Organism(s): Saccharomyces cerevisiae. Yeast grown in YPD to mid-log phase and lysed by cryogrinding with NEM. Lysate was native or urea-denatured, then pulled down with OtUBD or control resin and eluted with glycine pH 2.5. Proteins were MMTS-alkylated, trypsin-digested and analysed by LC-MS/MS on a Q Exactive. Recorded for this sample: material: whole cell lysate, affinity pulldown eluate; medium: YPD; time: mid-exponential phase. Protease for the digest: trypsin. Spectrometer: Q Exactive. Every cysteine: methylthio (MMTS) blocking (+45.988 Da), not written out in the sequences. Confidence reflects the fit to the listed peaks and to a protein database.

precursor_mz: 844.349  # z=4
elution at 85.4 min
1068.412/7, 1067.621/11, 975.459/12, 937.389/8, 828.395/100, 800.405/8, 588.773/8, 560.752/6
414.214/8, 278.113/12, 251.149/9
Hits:
1. LHYANTGAYNADFDGDEM[+15.9949]NM[+15.9949]HFPQNENAR - 60%
Measured neutral mass: 3373.367 Da
Assigned peaks: 251.149 (b2), 278.113 (int. YN), 414.214 (b3), 588.773 (b11++), 800.405 (a8), 828.395 (b8), 975.459 (y8)